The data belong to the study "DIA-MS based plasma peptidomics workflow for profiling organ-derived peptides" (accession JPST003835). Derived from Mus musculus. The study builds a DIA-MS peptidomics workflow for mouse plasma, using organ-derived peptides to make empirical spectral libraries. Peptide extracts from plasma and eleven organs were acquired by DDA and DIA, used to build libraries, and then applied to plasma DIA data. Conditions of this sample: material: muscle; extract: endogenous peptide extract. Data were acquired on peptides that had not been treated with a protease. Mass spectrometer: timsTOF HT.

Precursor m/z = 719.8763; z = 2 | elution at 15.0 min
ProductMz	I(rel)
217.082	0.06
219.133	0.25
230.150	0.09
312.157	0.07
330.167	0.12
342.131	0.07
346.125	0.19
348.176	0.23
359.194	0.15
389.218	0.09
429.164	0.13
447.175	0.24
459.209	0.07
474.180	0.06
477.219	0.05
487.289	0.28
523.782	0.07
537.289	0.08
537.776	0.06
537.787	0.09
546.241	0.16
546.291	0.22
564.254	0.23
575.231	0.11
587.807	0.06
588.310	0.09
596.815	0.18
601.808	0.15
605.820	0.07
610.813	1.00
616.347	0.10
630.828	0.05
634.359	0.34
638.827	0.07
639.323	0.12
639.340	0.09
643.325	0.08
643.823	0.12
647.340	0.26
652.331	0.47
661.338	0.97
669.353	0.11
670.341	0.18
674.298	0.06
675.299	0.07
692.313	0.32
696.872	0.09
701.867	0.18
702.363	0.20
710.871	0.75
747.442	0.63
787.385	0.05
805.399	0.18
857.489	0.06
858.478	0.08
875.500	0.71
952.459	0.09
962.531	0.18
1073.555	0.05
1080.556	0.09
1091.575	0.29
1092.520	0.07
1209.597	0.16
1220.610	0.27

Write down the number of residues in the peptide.
12 residues.

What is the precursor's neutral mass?
That works out to 1437.738 Da: (m/z − 1.00728) × 2.

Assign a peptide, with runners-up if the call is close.
1) TKEKFLQSEETV | 99%

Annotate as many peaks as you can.
y2 = 219.133; y3 = 348.176; y4 = 477.219; y5 = 564.254; y6 = 692.313; y7 = 805.399; y8 = 952.459; y9 = 1080.556; y10 = 1209.597; y11++ = 669.353; b2 = 230.150; b3 = 359.194; b4 = 487.289; b5 = 634.359; b6 = 747.442; b7 = 875.500; b8 = 962.531; b9 = 1091.575; b9++ = 546.291; b10 = 1220.610; b10++ = 610.813; b11++ = 661.338; y3-H2O = 330.167; y4-H2O = 459.209; y5-H2O = 546.241; y6-H2O = 674.298; y7-H2O = 787.385; b5-H2O = 616.347; b7-H2O = 857.489; b7-NH3 = 858.478; b9-H2O = 1073.555; b9-H2O++ = 537.289; b9-NH3++ = 537.776; b10-H2O++ = 601.808; b11-H2O++ = 652.331; precursor-H2O++ = 710.871; internal SE = 217.082; internal SEE = 346.125; internal FLQ = 389.218; internal SEET = 447.175; b9-H2O++ 13C = 537.787

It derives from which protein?
Seminal vesicle secretory protein 4 (Svs4, P18419), residues 24 to 35.

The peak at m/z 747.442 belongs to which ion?
The ion b6 accounts for m/z 747.442: the first 6 residues (TKEKFL), charge 1+.